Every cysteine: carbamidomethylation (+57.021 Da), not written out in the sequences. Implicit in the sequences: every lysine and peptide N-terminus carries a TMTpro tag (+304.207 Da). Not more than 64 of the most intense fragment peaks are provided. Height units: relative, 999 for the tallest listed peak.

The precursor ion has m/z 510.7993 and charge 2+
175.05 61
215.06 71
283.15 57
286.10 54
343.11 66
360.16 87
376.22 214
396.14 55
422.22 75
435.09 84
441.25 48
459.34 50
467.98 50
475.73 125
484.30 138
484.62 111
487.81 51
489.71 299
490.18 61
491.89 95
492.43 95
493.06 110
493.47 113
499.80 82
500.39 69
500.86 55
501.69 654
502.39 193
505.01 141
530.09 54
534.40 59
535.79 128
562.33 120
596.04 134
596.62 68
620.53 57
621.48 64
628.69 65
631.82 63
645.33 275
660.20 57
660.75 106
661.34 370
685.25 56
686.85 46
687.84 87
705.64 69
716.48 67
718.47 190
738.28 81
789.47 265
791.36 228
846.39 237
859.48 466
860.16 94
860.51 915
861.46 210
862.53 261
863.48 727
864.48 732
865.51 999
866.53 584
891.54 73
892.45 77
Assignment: AWVGAGR
ID confidence: firm
Chemical formula: C40[13C]7H74N12[15N]2O11; Monoisotopic mass: 1019.5837 Da; Precursor mass error: +0.3 ppm; Bond coverage: 6 of 6; Source protein: Integral membrane protein (KY5_0085c, A0A291Q0R0); Location: 89-95; Neutral mass: 1019.584 Da; Stretches of unproven order: none
Matched peaks:
175.05  y1 +R
360.16  y4 +GAG
459.34  y5 +V
645.33  y6 +W
376.22  b1 +A
562.33  b2 +W
661.34  b3 +V
718.47  b4 +G
789.47  b5 +A
846.39  b6 +G
215.06  y2-NH3
286.10  y3-NH3
343.11  y4-NH3
441.25  y5-H2O
534.40  a2
501.69  parent-H2O++

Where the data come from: Organism: Streptomyces formicae. Experimental condition: material: whole-cell biomass; medium: SFM agar; time: 5 days growth. Proteins were digested with trypsin. Acquired on Orbitrap Eclipse with CID. Fragment tolerance: 0.5 m/z.